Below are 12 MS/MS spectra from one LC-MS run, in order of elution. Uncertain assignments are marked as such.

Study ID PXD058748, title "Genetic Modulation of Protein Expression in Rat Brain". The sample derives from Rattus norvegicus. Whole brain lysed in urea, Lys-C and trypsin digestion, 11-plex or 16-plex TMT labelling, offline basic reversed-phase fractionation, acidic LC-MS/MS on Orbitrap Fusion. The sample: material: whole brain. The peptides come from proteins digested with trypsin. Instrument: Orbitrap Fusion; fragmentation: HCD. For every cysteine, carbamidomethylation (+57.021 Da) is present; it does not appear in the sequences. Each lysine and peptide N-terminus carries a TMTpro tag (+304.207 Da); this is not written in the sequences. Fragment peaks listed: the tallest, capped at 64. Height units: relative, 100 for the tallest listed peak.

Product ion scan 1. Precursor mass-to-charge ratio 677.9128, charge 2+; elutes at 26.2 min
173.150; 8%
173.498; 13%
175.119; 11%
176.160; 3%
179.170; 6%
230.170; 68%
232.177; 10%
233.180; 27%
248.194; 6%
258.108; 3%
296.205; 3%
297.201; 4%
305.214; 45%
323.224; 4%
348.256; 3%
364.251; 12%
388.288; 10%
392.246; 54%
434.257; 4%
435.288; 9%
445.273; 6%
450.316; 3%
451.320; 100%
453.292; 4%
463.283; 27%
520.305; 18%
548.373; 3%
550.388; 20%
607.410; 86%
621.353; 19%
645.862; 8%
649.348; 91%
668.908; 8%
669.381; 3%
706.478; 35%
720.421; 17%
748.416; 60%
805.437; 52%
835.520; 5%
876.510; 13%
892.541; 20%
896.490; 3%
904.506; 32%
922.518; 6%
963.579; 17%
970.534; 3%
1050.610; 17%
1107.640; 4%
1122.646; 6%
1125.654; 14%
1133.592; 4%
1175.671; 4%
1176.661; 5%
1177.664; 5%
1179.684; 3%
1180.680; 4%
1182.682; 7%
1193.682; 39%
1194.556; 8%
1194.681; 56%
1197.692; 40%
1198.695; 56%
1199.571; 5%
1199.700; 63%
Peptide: SAGEVGVK
Certainty: high
Monoisotopic mass: 1353.8113 Da
Precursor error: -0.2 ppm
Taxon: Rattus norvegicus
Precursor neutral mass: 1353.811 Da
Matched peaks:
* 258.108 = internal AGE
* 305.214 = tag ion
* 364.251 = a1
* 392.246 = b1
* 435.288 = a2
* 445.273 = b2-H2O
* 451.320 = y1
* 463.283 = b2
* 520.305 = b3
* 550.388 = y2
* 607.410 = y3
* 621.353 = a4
* 649.348 = b4
* 668.908 = prec-H2O(2+)
* 706.478 = y4
* 720.421 = a5
* 748.416 = b5
* 805.437 = b6
* 835.520 = y5
* 876.510 = a7
* 892.541 = y6
* 904.506 = b7
* 963.579 = y7

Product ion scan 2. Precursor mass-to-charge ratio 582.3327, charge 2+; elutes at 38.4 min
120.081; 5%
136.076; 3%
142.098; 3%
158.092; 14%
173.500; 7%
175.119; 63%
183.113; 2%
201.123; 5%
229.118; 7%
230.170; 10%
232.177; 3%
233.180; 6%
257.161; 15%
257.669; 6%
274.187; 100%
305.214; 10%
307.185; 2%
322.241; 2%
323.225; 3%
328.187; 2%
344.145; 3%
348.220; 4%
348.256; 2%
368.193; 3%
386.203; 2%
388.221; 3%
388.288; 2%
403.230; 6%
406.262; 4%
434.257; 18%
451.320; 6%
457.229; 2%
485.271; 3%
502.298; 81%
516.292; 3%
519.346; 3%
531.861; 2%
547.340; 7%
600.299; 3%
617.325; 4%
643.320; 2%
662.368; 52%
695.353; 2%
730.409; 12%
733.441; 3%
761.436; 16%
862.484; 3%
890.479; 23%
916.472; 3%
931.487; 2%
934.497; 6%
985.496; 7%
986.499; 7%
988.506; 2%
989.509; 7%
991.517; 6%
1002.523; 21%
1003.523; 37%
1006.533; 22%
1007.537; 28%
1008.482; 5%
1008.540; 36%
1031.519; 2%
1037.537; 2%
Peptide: EIDVEVR
Certainty: fairly high
Monoisotopic mass: 1162.6518 Da
Precursor error: -0.9 ppm
Precursor neutral mass: 1162.651 Da
Matched peaks:
* 158.092 = y1-NH3
* 175.119 = y1
* 201.123 = internal ID-CO
* 229.118 = internal ID
* 257.161 = y2-NH3
* 274.187 = y2
* 305.214 = tag ion
* 328.187 = internal IDV
* 344.145 = internal DVE
* 386.203 = y3-NH3
* 403.230 = y3
* 406.262 = a1
* 434.257 = b1
* 457.229 = internal IDVE
* 485.271 = y4-NH3
* 502.298 = y4
* 519.346 = a2
* 547.340 = b2
* 600.299 = y5-NH3
* 617.325 = y5
* 662.368 = b3
* 730.409 = y6
* 733.441 = a4
* 761.436 = b4
* 862.484 = a5
* 890.479 = b5

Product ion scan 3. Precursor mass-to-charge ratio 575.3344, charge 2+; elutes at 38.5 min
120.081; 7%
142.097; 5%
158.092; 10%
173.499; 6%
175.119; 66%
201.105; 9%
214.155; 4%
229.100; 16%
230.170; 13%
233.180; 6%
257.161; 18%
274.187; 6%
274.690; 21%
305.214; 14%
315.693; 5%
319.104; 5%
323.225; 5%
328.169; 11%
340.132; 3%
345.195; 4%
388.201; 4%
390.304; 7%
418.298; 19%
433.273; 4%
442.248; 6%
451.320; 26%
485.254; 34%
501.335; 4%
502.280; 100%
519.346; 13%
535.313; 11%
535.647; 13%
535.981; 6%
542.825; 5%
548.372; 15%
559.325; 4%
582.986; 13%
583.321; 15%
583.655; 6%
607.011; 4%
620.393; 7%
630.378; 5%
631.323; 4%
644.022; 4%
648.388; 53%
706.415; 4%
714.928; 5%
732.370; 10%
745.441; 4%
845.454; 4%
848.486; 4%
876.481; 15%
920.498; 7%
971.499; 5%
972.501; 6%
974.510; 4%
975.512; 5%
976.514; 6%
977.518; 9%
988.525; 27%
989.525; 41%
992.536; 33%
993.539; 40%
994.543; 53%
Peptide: LTEPMVR
Certainty: high
Monoisotopic mass: 1148.6548 Da
Precursor error: -0.5 ppm
Taxon: Rattus norvegicus
Precursor neutral mass: 1148.654 Da
Matched peaks:
* 158.092 = y1-NH3
* 175.119 = y1
* 201.105 = internal PM-CO
* 229.100 = internal PM
* 257.161 = y2-NH3
* 274.187 = y2
* 305.214 = tag ion
* 328.169 = internal PMV
* 388.201 = y3-NH3
* 390.304 = a1
* 418.298 = b1
* 485.254 = y4-NH3
* 501.335 = b2-H2O
* 502.280 = y4
* 519.346 = b2
* 620.393 = a3
* 630.378 = b3-H2O
* 631.323 = y5
* 648.388 = b3
* 732.370 = y6
* 745.441 = b4
* 848.486 = a5
* 876.481 = b5

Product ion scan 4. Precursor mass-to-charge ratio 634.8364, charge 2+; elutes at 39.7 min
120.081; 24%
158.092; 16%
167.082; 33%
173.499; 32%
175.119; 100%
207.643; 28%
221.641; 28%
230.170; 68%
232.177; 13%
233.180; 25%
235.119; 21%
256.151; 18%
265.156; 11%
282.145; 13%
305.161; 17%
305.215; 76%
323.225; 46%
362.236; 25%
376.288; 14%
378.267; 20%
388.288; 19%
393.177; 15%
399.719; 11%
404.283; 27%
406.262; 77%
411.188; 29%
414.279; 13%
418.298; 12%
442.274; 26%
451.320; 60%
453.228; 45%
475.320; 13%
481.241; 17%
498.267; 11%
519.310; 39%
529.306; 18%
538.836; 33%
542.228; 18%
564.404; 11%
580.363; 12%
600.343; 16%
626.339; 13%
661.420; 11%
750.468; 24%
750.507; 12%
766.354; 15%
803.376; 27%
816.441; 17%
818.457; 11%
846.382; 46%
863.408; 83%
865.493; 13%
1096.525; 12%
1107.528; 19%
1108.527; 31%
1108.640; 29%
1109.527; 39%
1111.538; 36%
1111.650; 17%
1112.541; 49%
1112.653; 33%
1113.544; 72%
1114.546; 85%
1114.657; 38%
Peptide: TPPSEMFR
Certainty: low
Precursor neutral mass: 1267.658 Da
Matched peaks:
* 120.081 = Imm-F
* 158.092 = y1-NH3
* 175.119 = y1
* 282.145 = internal PPS
* 305.161 = y2-NH3
* 305.215 = tag ion
* 378.267 = a1
* 406.262 = b1
* 411.188 = internal PPSE
* 453.228 = y3
* 475.320 = a2
* 542.228 = internal PPSEM
* 766.354 = y6
* 816.441 = b5
* 846.382 = y7-NH3
* 863.408 = y7

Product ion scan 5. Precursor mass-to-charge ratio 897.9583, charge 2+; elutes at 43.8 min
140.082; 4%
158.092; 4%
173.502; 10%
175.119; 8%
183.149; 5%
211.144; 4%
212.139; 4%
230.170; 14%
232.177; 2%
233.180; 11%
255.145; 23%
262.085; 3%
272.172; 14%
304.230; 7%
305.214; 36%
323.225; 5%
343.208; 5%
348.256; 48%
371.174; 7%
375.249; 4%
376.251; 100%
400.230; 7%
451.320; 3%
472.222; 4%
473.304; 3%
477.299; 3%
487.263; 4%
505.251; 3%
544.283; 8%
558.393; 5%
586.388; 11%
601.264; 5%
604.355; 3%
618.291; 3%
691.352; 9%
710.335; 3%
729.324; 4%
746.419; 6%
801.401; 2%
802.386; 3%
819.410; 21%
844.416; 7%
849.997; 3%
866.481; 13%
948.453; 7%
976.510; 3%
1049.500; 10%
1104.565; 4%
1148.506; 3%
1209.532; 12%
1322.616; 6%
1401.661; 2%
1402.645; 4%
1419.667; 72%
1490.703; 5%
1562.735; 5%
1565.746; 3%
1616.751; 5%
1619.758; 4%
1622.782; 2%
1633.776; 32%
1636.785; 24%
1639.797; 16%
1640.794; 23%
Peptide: APLCTEQFGSGAPR
Certainty: high
Monoisotopic mass: 1793.9055 Da
Precursor error: -1.9 ppm
Precursor neutral mass: 1793.902 Da
Matched peaks:
* 158.092 = y1-NH3
* 175.119 = y1
* 183.149 = internal PL-CO
* 211.144 = internal PL
* 255.145 = y2-NH3
* 262.085 = internal CT
* 272.172 = y2
* 305.214 = tag ion
* 343.208 = y3
* 348.256 = a1
* 371.174 = internal PLC
* 376.251 = b1
* 400.230 = y4
* 472.222 = internal PLCT
* 473.304 = b2
* 487.263 = y5
* 544.283 = y6
* 558.393 = a3
* 586.388 = b3
* 601.264 = internal PLCTE
* 691.352 = y7
* 710.335 = y13(2+)
* 729.324 = internal PLCTEQ
* 746.419 = b4
* 801.401 = y8-H2O
* 802.386 = y8-NH3
* 819.410 = y8
* 948.453 = y9
* 976.510 = b6
* 1049.500 = y10
* 1104.565 = b7
* 1209.532 = y11
* 1322.616 = y12
* 1401.661 = y13-H2O
* 1402.645 = y13-NH3
* 1419.667 = y13

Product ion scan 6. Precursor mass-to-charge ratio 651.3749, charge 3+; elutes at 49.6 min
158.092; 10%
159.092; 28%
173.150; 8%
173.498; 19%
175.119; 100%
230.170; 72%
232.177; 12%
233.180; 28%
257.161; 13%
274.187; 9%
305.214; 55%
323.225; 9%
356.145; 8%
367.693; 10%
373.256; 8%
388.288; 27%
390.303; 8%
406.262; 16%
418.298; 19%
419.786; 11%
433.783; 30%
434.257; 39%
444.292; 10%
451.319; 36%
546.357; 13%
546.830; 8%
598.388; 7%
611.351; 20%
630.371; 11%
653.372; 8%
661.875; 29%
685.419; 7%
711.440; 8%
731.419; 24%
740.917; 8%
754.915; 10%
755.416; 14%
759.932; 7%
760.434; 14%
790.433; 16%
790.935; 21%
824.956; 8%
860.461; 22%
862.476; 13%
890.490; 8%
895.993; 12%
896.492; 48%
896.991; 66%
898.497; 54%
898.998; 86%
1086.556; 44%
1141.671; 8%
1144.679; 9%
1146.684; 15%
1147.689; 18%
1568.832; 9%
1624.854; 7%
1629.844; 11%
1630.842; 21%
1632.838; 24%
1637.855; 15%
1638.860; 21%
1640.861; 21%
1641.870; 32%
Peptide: EKPEETWAVVR
Certainty: high
Monoisotopic mass: 1951.1024 Da
Precursor error: +0.2 ppm
Taxon: Rattus norvegicus
Precursor neutral mass: 1951.103 Da
Matched peaks:
* 158.092 = y1-NH3
* 159.092 = Imm-W
* 175.119 = y1
* 257.161 = y2-NH3
* 274.187 = y2
* 305.214 = tag ion
* 356.145 = internal PEE
* 373.256 = y3
* 406.262 = a1
* 433.783 = b2(2+)
* 434.257 = b1
* 444.292 = y4
* 546.830 = b4(2+)
* 611.351 = b5(2+)
* 630.371 = y5
* 661.875 = b6(2+)
* 731.419 = y6
* 754.915 = b7(2+)
* 755.416 = b7(2+) 13C
* 759.932 = y10(2+)
* 760.434 = y10(2+) 13C
* 790.433 = b8(2+)
* 790.935 = b8(2+) 13C
* 860.461 = y7
* 1086.556 = y9

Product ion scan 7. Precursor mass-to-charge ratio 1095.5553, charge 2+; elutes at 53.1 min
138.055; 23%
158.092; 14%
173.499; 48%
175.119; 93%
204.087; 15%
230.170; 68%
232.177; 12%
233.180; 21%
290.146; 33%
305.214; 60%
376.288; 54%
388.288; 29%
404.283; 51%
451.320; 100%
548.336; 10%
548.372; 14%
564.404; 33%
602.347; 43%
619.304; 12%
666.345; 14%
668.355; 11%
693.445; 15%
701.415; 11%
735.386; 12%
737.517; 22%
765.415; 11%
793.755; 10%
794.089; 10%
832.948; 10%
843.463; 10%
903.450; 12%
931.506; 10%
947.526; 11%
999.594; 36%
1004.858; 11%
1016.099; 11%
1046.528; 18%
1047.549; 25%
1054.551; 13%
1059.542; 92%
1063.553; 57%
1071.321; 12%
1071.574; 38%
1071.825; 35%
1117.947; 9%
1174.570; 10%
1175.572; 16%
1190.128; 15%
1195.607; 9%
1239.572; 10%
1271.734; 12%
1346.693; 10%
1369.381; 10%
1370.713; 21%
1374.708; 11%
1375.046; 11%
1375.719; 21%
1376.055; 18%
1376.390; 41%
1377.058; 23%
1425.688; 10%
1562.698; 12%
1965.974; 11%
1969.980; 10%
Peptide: VM(ox)DVTEDEEEEIK
Certainty: high
Monoisotopic mass: 2189.0906 Da
Precursor error: +2.5 ppm
Precursor neutral mass: 2189.096 Da
Matched peaks:
* 305.214 = tag ion
* 376.288 = a1
* 404.283 = b1
* 451.320 = y1
* 564.404 = y2
* 602.347 = b3-CH4SO
* 666.345 = b3
* 693.445 = y3
* 701.415 = b4-CH4SO
* 765.415 = b4
* 931.506 = b6-CH4SO
* 1046.528 = b7-CH4SO
* 1063.553 = y6-NH3
* 1175.572 = b8-CH4SO
* 1195.607 = y7
* 1239.572 = b8
* 1425.688 = y9
* 1562.698 = b11-CH4SO

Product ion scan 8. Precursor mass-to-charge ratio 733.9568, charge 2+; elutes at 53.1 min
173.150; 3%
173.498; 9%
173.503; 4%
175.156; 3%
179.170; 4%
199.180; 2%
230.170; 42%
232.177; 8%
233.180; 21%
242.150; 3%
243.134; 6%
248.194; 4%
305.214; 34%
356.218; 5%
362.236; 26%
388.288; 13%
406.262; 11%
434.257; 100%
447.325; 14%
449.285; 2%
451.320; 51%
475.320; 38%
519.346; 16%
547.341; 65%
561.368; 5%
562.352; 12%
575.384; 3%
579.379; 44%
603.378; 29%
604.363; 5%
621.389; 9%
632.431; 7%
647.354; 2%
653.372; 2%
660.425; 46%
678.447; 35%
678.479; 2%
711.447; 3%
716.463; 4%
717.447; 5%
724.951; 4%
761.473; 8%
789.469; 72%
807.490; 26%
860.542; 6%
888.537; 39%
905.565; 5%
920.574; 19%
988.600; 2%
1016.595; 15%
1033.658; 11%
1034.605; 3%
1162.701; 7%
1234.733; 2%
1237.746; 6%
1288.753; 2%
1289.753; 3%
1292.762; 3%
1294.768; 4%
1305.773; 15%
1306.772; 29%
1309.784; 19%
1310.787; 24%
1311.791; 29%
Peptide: EIIEVQK
Certainty: fairly high
Monoisotopic mass: 1465.9001 Da
Precursor error: -0.7 ppm
Taxon: Rattus norvegicus
Precursor neutral mass: 1465.899 Da
Matched peaks:
* 243.134 = internal IE
* 305.214 = tag ion
* 356.218 = internal IIE
* 406.262 = a1
* 434.257 = b1
* 451.320 = y1
* 519.346 = a2
* 547.341 = b2
* 561.368 = y2-H2O
* 562.352 = y2-NH3
* 579.379 = y2
* 632.431 = a3
* 660.425 = b3
* 678.447 = y3
* 724.951 = prec-H2O(2+)
* 761.473 = a4
* 789.469 = b4
* 807.490 = y4
* 860.542 = a5
* 888.537 = b5
* 920.574 = y5
* 988.600 = a6
* 1016.595 = b6
* 1033.658 = y6

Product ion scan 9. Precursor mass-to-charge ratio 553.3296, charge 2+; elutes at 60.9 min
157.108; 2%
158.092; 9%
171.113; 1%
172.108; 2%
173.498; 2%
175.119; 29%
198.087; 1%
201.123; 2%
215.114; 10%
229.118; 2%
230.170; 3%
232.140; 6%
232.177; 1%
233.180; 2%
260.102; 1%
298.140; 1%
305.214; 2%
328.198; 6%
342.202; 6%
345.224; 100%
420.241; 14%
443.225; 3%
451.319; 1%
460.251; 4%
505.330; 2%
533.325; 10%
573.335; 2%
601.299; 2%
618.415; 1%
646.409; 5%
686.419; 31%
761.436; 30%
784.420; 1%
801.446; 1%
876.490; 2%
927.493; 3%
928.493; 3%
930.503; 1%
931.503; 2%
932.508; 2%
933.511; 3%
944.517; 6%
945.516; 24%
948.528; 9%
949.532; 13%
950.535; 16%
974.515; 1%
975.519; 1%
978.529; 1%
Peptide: DLLDIGR
Certainty: fairly high
Monoisotopic mass: 1104.6464 Da
Precursor error: -1.6 ppm
Precursor neutral mass: 1104.645 Da
Matched peaks:
* 157.108 = y1-H2O
* 158.092 = y1-NH3
* 171.113 = internal IG
* 175.119 = y1
* 201.123 = internal LD-CO
* 215.114 = y2-NH3
* 229.118 = internal LD
* 232.140 = y2
* 305.214 = tag ion
* 328.198 = y3-NH3
* 342.202 = internal LLD
* 345.224 = y3
* 420.241 = b1
* 443.225 = y4-NH3
* 460.251 = y4
* 505.330 = a2
* 533.325 = b2
* 573.335 = y5
* 618.415 = a3
* 646.409 = b3
* 686.419 = y6
* 761.436 = b4

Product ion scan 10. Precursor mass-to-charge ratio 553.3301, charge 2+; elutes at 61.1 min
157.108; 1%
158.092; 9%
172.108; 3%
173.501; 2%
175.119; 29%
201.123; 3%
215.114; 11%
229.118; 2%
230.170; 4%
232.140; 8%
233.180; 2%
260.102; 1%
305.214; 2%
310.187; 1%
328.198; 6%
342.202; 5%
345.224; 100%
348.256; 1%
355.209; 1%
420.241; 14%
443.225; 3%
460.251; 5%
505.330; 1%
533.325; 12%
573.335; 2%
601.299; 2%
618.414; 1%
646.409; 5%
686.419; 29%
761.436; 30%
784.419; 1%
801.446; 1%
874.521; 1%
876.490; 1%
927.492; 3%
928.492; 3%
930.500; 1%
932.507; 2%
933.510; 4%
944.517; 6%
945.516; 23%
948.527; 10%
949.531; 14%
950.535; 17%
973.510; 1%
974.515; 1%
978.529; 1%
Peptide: DLLDIGR
Certainty: fairly high
Monoisotopic mass: 1104.6464 Da
Precursor error: -0.6 ppm
Precursor neutral mass: 1104.646 Da
Matched peaks:
* 157.108 = y1-H2O
* 158.092 = y1-NH3
* 175.119 = y1
* 201.123 = internal LD-CO
* 215.114 = y2-NH3
* 229.118 = internal LD
* 232.140 = y2
* 305.214 = tag ion
* 328.198 = y3-NH3
* 342.202 = internal LLD
* 345.224 = y3
* 420.241 = b1
* 443.225 = y4-NH3
* 460.251 = y4
* 505.330 = a2
* 533.325 = b2
* 573.335 = y5
* 618.414 = a3
* 646.409 = b3
* 686.419 = y6
* 761.436 = b4
* 874.521 = b5

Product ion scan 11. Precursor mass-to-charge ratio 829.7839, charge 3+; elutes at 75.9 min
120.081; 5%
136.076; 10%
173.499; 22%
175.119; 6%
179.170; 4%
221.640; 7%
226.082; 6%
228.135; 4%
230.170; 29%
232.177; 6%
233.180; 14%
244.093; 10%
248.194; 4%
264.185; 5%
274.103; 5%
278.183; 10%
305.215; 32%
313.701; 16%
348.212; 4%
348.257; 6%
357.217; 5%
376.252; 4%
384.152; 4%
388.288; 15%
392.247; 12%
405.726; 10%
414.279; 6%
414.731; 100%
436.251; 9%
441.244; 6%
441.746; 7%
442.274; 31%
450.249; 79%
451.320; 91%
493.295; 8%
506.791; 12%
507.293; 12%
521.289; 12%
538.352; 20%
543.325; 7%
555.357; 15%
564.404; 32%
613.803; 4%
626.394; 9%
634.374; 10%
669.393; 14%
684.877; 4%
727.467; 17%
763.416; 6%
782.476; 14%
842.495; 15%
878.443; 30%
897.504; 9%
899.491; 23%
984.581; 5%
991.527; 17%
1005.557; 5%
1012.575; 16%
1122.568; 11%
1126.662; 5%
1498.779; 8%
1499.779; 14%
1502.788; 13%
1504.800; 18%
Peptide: HLASDAIINENYDYLK
Certainty: high
Monoisotopic mass: 2486.3302 Da
Precursor error: -0.1 ppm
Taxon: Rattus norvegicus
Precursor neutral mass: 2486.330 Da
Matched peaks:
* 136.076 = Imm-Y
* 221.640 = b1(2+)
* 226.082 = internal NE-H2O
* 228.135 = internal IN
* 244.093 = internal NE
* 274.103 = internal ASD
* 278.183 = b2(2+)
* 305.215 = tag ion
* 313.701 = b3(2+)
* 348.212 = b4-H2O(2+)
* 357.217 = b4(2+)
* 405.726 = b5-H2O(2+)
* 414.279 = a1
* 414.731 = b5(2+)
* 441.244 = b6-H2O(2+)
* 441.746 = b6-H2O(2+) 13C
* 442.274 = b1
* 450.249 = b6(2+)
* 451.320 = y1
* 506.791 = b7(2+)
* 507.293 = b7(2+) 13C
* 555.357 = b2
* 564.404 = y2
* 626.394 = b3
* 684.877 = b10(2+)
* 727.467 = y3
* 842.495 = y4
* 899.491 = b6
* 984.581 = a7
* 1005.557 = y5
* 1012.575 = b7

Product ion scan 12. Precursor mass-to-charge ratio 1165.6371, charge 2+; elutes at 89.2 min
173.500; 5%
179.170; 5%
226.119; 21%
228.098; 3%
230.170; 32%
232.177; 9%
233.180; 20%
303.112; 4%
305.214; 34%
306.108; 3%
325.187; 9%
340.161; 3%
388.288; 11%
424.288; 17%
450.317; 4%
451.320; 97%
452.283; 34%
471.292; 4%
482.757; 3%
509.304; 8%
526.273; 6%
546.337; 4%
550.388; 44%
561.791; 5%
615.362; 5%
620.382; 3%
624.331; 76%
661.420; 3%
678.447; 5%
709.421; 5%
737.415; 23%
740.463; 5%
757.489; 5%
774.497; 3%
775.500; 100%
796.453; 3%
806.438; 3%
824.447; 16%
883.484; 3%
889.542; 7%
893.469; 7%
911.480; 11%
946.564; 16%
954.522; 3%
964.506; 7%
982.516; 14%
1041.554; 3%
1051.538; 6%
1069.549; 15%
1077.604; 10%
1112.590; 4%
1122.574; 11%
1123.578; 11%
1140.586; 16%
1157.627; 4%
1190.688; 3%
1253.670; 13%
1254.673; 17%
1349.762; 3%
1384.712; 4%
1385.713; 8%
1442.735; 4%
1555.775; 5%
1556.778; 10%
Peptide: FGDLSSASAIMGNPQVK
Certainty: high
Monoisotopic mass: 2329.2597 Da
Precursor error: -0.0 ppm
Taxon: Rattus norvegicus
Precursor neutral mass: 2329.260 Da
Matched peaks:
* 226.119 = internal PQ
* 303.112 = internal MGN
* 305.214 = tag ion
* 325.187 = internal PQV
* 340.161 = internal NPQ
* 424.288 = a1
* 451.320 = y1
* 452.283 = b1
* 509.304 = b2
* 550.388 = y2
* 624.331 = b3
* 661.420 = y3-NH3
* 678.447 = y3
* 709.421 = a4
* 737.415 = b4
* 757.489 = y4-H2O
* 775.500 = y4
* 796.453 = a5
* 806.438 = b5-H2O
* 824.447 = b5
* 883.484 = a6
* 889.542 = y5
* 893.469 = b6-H2O
* 911.480 = b6
* 946.564 = y6
* 954.522 = a7
* 964.506 = b7-H2O
* 982.516 = b7
* 1041.554 = a8
* 1051.538 = b8-H2O
* 1069.549 = b8
* 1077.604 = y7
* 1112.590 = a9
* 1122.574 = b9-H2O
* 1123.578 = b9-H2O 13C
* 1140.586 = b9
* 1190.688 = y8
* 1253.670 = b10
* 1254.673 = b10 13C
* 1384.712 = b11
* 1555.775 = b13